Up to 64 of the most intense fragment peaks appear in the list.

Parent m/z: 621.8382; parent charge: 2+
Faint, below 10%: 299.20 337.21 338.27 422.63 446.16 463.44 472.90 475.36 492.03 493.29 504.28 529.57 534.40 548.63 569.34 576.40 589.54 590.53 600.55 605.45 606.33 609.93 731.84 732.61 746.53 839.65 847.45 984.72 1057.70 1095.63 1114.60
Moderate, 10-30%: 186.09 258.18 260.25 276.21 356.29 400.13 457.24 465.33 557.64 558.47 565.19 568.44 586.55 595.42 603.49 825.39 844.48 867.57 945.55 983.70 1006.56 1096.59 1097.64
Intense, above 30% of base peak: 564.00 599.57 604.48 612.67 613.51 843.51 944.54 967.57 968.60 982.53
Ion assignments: y2 at 276.21; y4 at 504.28; y6 at 746.53; y7 at 843.51; y8 at 944.54; y8 2+ at 472.90; y9 at 1057.70; y9 2+ at 529.57; y10 at 1114.60; b2 at 186.09; b3 at 299.20; b4 at 400.13; b9 at 967.57; b10 at 1096.59; y2-H2O at 258.18; parent-H2O 2+ at 612.67; y7 iso1 at 844.48; y8 iso1 at 945.55; b9 iso1 at 968.60
Possible identities:
1) [Carbamidomethyl]-AGLTPNKLDEK: 0.80
Measured neutral mass: 1241.662 Da

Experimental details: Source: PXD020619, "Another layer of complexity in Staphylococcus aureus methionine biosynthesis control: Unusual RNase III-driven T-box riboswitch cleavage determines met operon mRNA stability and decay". The sample originates from Staphylococcus aureus subsp. aureus str. Newman. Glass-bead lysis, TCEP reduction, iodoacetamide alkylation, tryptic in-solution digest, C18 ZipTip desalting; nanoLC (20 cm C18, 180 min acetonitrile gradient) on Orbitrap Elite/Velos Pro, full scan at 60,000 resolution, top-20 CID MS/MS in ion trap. Conditions of this sample: strain: Newman; material: cells; medium: chemically defined medium without methionine; treatment: methionine addition after methionine deprivation; dose: 10 mM methionine; time: 60 min after methionine addition; method: Orbitrap Elite, label-free. For digestion, trypsin was used. The fragmentation method was CID. Fragment masses are of low resolution, good to about 0.5 m/z.